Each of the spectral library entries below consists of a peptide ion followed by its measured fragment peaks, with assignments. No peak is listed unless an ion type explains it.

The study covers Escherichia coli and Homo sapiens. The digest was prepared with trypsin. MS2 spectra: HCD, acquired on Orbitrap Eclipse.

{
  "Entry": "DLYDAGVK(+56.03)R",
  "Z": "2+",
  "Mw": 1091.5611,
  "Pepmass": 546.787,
  "ions": [[86.096, 556, "L/I immonium"], [101.071, 74, "int(AG-CO)"], [129.066, 51, "int(AG)"], [136.076, 804, "Y immonium"], [158.093, 64, "y(1)-NH3"], [175.119, 322, "y(1)"], [201.123, 999, "a(2)"], [229.118, 297, "b(2)"], [251.103, 56, "int(YD-CO)"], [279.098, 151, "int(YD)"], [342.214, 51, "y(2)-NH3"], [359.240, 116, "y(2)"], [458.309, 62, "y(3)"], [515.330, 417, "y(4)"], [586.367, 581, "y(5)"], [701.393, 727, "y(6)"], [864.456, 518, "y(7)"]]
}
Match probability: 0.90

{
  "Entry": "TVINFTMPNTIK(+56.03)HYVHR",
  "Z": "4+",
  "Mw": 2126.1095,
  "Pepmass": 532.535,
  "ions": [[110.071, 69, "H immonium"], [120.081, 255, "F immonium"], [136.076, 78, "Y immonium"], [173.128, 454, "a(2)"], [175.119, 183, "y(1)"], [201.123, 264, "b(2)"], [212.103, 104, "int(PN)"], [216.098, 71, "int(NT)"], [228.134, 162, "int(IN)"], [262.119, 59, "int(NF)"], [312.178, 98, "y(2)"], [313.151, 126, "int(PNT)"], [411.246, 145, "y(3)"], [428.250, 87, "b(4)"], [440.911, 258, "y(10)(3+)"], [448.249, 115, "y(6)(2+)"], [504.790, 62, "y(7)(2+)"], [555.314, 139, "y(8)(2+)"], [574.309, 175, "y(4)"], [603.824, 78, "y(9)-NH3(2+)"], [612.335, 184, "y(9)(2+)"], [651.857, 78, "y(10)-H2O(2+)"], [652.352, 213, "y(10)-NH3(2+)"], [658.355, 116, "b(6)-H2O"], [660.861, 999, "y(10)(2+)"], [676.373, 82, "b(6)"], [711.367, 259, "y(5)"], [726.381, 150, "y(11)(2+)"], [850.434, 61, "y(13)(2+)"], [895.487, 273, "y(6)"], [1008.568, 85, "y(7)"], [1109.616, 85, "y(8)"], [1320.712, 56, "y(10)"]]
}
Match probability: 0.90

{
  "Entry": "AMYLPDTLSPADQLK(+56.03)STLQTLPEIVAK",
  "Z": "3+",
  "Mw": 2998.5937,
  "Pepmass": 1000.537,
  "ions": [[129.102, 68, "y(1)-H2O"], [136.075, 446, "Y immonium"], [147.113, 80, "y(1)"], [175.090, 126, "a(2)"], [203.085, 320, "b(2)"], [213.087, 63, "int(PD)"], [215.139, 63, "int(TL)"], [218.150, 190, "y(2)"], [227.102, 155, "int(PE)"], [242.150, 70, "int(QL)"], [284.124, 59, "int(PAD)"], [296.124, 66, "int(PDT-H2O)"], [314.135, 136, "int(PDT)"], [317.218, 234, "y(3)"], [340.187, 236, "int(LPE)"], [366.148, 955, "b(3)"], [412.182, 89, "int(PADQ)"], [427.219, 65, "int(LPDT)"], [430.303, 116, "y(4)"], [439.255, 145, "int(PEIV)"], [451.236, 92, "a(4)"], [479.232, 178, "b(4)"], [510.293, 78, "int(PEIVA)"], [514.251, 134, "int(PDTLS)"], [525.267, 89, "int(PADQL)"], [656.398, 999, "y(6)"], [709.388, 121, "int(PADQLK(+56.03))"], [769.482, 264, "y(7)"], [792.360, 89, "b(7)"], [870.529, 379, "y(8)"], [905.445, 112, "b(8)"], [980.576, 71, "y(9)-H2O"], [981.561, 174, "y(9)-NH3"], [992.477, 128, "b(9)"], [998.588, 378, "y(9)"], [1004.569, 76, "y(18)(2+)"], [1111.672, 195, "y(10)"], [1212.719, 181, "y(11)"], [1252.190, 62, "y(23)-H2O(2+)"], [1261.192, 135, "y(23)(2+)"], [1299.751, 451, "y(12)"], [1403.657, 60, "b(13)"], [1483.871, 186, "y(13)"], [1516.741, 67, "b(14)"], [1596.945, 66, "y(14)"]]
}
Match probability: 0.90